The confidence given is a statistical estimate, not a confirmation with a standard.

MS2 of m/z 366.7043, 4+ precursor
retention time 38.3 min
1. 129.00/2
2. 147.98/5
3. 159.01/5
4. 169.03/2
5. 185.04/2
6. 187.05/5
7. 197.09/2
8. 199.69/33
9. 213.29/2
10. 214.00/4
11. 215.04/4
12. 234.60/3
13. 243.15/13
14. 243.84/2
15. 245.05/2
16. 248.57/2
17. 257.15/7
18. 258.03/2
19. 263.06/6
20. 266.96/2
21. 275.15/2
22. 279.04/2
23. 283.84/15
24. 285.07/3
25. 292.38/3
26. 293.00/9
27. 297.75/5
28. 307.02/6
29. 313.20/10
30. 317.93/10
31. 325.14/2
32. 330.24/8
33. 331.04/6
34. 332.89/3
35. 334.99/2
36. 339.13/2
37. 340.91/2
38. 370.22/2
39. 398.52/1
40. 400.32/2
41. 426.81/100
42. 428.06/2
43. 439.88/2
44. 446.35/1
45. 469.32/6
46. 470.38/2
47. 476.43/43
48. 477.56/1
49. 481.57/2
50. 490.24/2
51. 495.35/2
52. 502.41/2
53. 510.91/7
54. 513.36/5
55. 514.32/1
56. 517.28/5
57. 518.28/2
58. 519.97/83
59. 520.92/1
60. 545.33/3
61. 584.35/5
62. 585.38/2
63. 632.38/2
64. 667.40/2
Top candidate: GRVISVGKGGYNKE [very strong]
Molecular formula: C63H106N20O20
Precursor error: -0.8 ppm
Intensity explained: 55%
Protein match: 10 kDa heat shock protein, mitochondrial (hsp10, O59804)
What each peak is: 147.98 -> y1, 214.00 -> b2, 313.20 -> b3, 317.93 -> y9^3, 426.81 -> y8^2, 476.43 -> y9^2, 495.35 -> b5-18, 513.36 -> b5, 514.32 -> b5+i, 519.97 -> y10^2

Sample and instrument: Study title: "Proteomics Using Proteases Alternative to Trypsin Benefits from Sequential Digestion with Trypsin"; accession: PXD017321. The sample was taken from Schizosaccharomyces pombe OY26. The study compares proteases alternative to trypsin (elastase, AspN, GluC, chymotrypsin, proteinase K), alone or in sequential digestion with trypsin, for protein identification and sequence coverage in fission yeast whole cell lysates. The runs deposited here are replicate digests of one lysate with AspN or GluC. Sample conditions: strain: oy26; material: whole cell lysate; extract: in-gel digest with GluC. Proteins were subjected to digestion with Glu-C. Mass spectrometer: LTQ Orbitrap Elite. Fragmentation method: CID. Low-resolution MS/MS; allow 0.5 m/z on fragment masses.